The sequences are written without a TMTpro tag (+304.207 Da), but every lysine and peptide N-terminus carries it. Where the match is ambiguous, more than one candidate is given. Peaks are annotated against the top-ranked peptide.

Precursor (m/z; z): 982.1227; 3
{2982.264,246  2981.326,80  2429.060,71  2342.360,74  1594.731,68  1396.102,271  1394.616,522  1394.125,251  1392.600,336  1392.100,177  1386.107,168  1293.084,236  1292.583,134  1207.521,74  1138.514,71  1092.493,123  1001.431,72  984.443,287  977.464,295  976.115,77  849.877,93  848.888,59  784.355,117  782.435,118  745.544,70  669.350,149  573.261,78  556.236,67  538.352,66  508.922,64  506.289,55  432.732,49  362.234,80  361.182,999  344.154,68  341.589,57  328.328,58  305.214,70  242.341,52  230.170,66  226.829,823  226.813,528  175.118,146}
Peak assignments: y_1 (175.12) | y_3 (361.18) | y_5 (573.26) | y_9 (977.46) | y_10 (1092.49) | y_11 (1207.52) | y_14^2 (784.36) | y_15^2 (848.89) | y_20^2 (1138.51) | b_1 (362.23) | b_3 (506.29) | b_4 (669.35) | b_5 (782.44) | b_15^2 (984.44) | b_21^2 (1292.58) | y_3-NH3 (344.15) | y_5-NH3 (556.24) | precursor-H2O^3 (976.12) | cleaved tag (305.21) | b_21^2 13C (1293.08)
Ranking:
1) GGSYIYSSEEGFRDDIGSFPN(deam)GER (very strong)
Mods: deamidation on N21
Theoretical neutral mass: 2943.3484 Da
Intensity explained: 44%
Bonds covered: 12 of 23

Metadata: Digestion: trypsin. Mass spectrometer: Orbitrap Fusion Lumos.